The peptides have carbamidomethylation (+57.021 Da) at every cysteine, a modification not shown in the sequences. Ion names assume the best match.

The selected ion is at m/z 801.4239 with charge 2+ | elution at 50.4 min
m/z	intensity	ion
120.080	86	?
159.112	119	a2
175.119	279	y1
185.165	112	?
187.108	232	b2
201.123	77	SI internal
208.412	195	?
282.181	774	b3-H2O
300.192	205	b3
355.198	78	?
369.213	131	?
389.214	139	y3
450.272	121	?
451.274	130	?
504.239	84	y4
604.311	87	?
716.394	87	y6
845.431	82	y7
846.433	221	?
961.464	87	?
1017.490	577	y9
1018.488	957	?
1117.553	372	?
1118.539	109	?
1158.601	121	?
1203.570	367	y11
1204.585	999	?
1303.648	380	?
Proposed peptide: VSIVSVGDELVDVDR (confidence 0.99)
Theoretical neutral mass: 1600.8308 Da; Precursor mass error: +1.5 ppm; Backbone bonds with an ion: 9 of 14; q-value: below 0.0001; Protein match: Molybdopterin molybdenumtransferase (RAM_42680, A0A9R0P629); Location: 195-209; Measured neutral mass: 1600.833 Da

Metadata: This one is from Amycolatopsis mediterranei S699. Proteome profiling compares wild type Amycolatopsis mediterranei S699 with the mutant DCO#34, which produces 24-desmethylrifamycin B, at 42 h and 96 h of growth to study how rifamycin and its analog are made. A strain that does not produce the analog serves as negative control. Proteolysis: trypsin. The measurements were made on Q Exactive.